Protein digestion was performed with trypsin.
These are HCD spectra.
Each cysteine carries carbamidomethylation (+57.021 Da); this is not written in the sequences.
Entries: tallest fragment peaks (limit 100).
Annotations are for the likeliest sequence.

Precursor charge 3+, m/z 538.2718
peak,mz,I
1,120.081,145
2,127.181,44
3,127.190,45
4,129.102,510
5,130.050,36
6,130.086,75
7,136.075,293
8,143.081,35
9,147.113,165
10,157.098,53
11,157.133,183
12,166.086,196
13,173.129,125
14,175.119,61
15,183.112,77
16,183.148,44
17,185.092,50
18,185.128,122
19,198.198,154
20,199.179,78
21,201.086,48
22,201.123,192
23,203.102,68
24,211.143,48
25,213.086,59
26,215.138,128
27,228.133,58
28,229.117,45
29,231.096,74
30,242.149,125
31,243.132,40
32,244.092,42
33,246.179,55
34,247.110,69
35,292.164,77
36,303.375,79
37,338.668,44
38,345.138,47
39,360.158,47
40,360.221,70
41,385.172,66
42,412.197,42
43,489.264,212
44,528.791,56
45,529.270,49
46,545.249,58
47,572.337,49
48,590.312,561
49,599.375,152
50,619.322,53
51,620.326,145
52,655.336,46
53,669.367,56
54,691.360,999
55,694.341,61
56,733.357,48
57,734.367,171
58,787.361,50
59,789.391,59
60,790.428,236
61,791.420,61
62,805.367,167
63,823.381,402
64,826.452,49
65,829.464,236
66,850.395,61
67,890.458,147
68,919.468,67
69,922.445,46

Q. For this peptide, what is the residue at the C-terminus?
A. The residue is lysine (K).

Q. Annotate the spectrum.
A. 147.113 -> y1, 246.179 -> y2, 360.221 -> y3, 489.264 -> y4, 590.312 -> y5, 691.360 -> y6, 790.428 -> y7, 919.468 -> y8, 292.164 -> b2, 694.341 -> b6, 823.381 -> b7, 412.197 -> b7²⁺, 922.445 -> b8, 129.102 -> y1-H2O, 130.086 -> y1-NH3, 338.668 -> b6-H2O²⁺, 805.367 -> b7-H2O, 173.129 -> internal-VT-CO, 183.112 -> internal-VT-H2O, 185.092 -> internal-TT-H2O, 201.086 -> internal-AE, 201.123 -> internal-VT, 203.102 -> internal-TT, 213.086 -> internal-ET-H2O, 229.117 -> internal-EV, 231.096 -> internal-ET, 244.092 -> internal-EN, 345.138 -> internal-TEN, 136.075 -> imm Y

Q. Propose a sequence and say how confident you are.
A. YKAETTEVTTENVK [99%]

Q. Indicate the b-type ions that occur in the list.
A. b2, b6, b7 and b8.

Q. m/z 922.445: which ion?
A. At m/z 922.445 the ion is b8, which denotes the first 8 residues (YKAETTEV), charge 1+.